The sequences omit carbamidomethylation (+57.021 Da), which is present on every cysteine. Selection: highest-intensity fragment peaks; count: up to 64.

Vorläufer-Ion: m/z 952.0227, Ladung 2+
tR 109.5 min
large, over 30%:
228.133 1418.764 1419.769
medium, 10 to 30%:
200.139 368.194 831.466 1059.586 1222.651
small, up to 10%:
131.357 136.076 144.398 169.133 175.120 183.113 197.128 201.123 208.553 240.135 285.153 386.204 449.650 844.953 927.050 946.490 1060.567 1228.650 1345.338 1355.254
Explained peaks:
175.120: y1 +R
831.466: y8
946.490: y9 +D
1059.586: y10 +L
1222.651: y11 +Y
1418.764: y13 +PV
228.133: b2 +NL
285.153: b3 +G
386.204: b4 +T
368.194: b4-H2O
200.139: a2
169.133: VP-CO internal
183.113: TV-H2O internal
197.128: VP internal
201.123: TV internal
136.076: imm(Y)
1419.769: y13 iso1
Proposed sequence: NLGTVPVYLDANLASTVR, 99%
Modified residues: none; Precursor mass error: +5.1 ppm; Taxon: Mytilus edulis; Order not fixed by the main ion series: N1-L2, P6-V7, A11-V17

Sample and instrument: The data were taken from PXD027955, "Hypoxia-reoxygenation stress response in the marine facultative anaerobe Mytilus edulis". The sample analysed here came from Mytilus edulis. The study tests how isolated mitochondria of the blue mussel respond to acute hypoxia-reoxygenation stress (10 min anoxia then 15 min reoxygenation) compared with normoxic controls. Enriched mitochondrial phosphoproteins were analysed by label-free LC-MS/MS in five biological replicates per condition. Experimental condition: material: digestive gland mitochondria; extract: phosphoprotein enrichment; treatment: normoxic control. Protease for the digest: trypsin. The measurements were made on Q Exactive.